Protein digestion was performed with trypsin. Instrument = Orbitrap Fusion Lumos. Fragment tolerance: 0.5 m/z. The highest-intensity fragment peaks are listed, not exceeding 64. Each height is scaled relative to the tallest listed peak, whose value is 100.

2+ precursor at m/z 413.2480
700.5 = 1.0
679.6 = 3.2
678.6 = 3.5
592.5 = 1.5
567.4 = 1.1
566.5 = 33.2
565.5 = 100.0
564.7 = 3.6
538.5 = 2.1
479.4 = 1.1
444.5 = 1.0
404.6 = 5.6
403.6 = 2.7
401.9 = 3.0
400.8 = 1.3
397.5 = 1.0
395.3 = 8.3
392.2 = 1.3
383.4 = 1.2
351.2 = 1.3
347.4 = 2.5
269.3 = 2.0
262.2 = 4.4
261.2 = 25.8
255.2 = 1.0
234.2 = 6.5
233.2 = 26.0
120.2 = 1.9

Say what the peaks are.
{"y3 +LSK": 347.4, "y5 +FA": 565.5, "y6 +L": 678.6, "b2 +FL": 261.2, "a2": 233.2, "parent-H2O++": 404.6, "y5 iso1": 566.5}

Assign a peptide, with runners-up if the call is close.
1. FLFALSK, very strong, 98%

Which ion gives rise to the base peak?
Identity of m/z 565.5: y5 - the last 5 residues (FALSK), charge 1+.

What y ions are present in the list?
y3, y5 and y6.

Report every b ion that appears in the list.
b2.

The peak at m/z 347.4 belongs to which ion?
The annotation at m/z 347.4 is y3, which stands for the last 3 residues (LSK), charge 1+.